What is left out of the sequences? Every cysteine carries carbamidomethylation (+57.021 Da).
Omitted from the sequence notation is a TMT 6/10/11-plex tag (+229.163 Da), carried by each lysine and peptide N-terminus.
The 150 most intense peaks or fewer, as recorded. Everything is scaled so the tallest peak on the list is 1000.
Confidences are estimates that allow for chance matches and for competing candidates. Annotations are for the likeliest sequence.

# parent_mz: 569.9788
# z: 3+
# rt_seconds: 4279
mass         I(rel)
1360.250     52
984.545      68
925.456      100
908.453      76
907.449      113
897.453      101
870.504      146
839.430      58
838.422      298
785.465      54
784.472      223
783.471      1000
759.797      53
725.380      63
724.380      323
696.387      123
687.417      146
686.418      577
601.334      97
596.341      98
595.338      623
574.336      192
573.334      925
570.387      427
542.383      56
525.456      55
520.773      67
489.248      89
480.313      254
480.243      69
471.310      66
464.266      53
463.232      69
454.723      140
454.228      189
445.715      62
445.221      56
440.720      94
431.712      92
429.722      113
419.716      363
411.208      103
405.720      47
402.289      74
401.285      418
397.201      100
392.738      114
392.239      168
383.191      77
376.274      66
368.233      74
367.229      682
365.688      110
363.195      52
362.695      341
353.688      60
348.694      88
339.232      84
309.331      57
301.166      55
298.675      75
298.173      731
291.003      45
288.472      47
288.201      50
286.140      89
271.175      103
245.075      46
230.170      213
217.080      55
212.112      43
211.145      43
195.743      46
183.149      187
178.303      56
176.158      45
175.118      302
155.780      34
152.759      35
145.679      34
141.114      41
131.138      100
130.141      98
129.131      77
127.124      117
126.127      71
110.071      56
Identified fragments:
- y1 +R, 175.118
- y2 +L, 288.201
- y3 +L, 401.285
- y5 +GD, 573.334
- y6 +L, 686.418
- y7 +P, 783.471
- y7++, 392.239
- y8 +S, 870.504
- y9 +N, 984.545
- b1 +H, 367.229
- b2 +L, 480.313
- b3 +D, 595.338
- b3++, 298.173
- b4 +E, 724.380
- b4++, 362.695
- b5 +N, 838.422
- b5++, 419.716
- b6 +S, 925.456
- b6++, 463.232
- y2-NH3, 271.175
- b4-H2O++, 353.688
- b6-H2O, 907.449
- b6-H2O++, 454.228
- b6-NH3++, 454.723
- a1, 339.232
- a4, 696.387
- int PL-CO, 183.149
- int PL, 211.145
- int DE-CO, 217.080
- int DE, 245.075
- int LGD, 286.140
- int PLGD, 383.191
- H immonium, 110.071
- intact tag, 230.170
- tag reporter, 126.127
- tag reporter, 127.124
- tag reporter, 129.131
- tag reporter, 130.141
- tag reporter, 131.138
- b3++ isotope, 298.675
- b4++ isotope, 363.195
- b1 isotope, 368.233
- y7++ isotope, 392.738
- y3 isotope, 402.289
- y5 isotope, 574.336
- b3 isotope, 596.341
- y6 isotope, 687.417
- b4 isotope, 725.380
- y7 isotope, 784.472
- b5 isotope, 839.430
- b6-H2O isotope, 908.453
Candidates, best first:
  HLDENSPLGDLLR (confidence 99%)
Mods: only the fixed ones
Molecular formula: C71[13C]4H123N20[15N]O24
Monoisotopic mass: 1706.9154 Da
Matched intensity: 80%
Termini: one end was not made by the enzyme

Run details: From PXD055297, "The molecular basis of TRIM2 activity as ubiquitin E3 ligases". Species listed for the study: Homo sapiens and Mus musculus. Recorded for this sample: method: TMT isobaric labelling, high pH reversed-phase fractionation, nanoLC-MS/MS DDA; fraction: fraction 11. The enzyme used for digestion was trypsin. These are HCD spectra.